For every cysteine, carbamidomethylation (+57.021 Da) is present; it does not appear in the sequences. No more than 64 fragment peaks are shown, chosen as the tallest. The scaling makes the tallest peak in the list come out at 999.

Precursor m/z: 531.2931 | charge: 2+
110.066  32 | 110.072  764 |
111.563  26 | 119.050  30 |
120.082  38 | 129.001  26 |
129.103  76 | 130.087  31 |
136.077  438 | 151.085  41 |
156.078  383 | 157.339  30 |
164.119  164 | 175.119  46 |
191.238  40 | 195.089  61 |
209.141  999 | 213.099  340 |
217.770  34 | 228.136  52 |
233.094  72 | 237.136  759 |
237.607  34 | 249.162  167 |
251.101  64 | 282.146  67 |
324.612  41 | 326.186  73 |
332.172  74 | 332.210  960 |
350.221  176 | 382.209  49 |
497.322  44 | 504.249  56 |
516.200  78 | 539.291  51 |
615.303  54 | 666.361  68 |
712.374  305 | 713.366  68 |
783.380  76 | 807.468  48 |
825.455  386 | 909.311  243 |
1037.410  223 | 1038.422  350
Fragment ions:
156.078 y1 +H
213.099 y2 +G
326.186 y3 +L
712.374 y7
825.455 y8 +L
237.136 b2 +HV
350.221 b3 +L
195.089 y2-18
332.210 b3-18
209.141 a2
110.072 imm H
Possible peptides:
1. HVLPTTSLGH [0.99]
Molecular formula: C47H76N14O14 | Bonds covered: 5 of 9 | Protein's organism: Homo sapiens | Measured neutral mass: 1060.572 Da | Order not fixed by the main ion series: H1-V2, P4-S7

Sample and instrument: organism=Homo sapiens. Fragmentation method: HCD.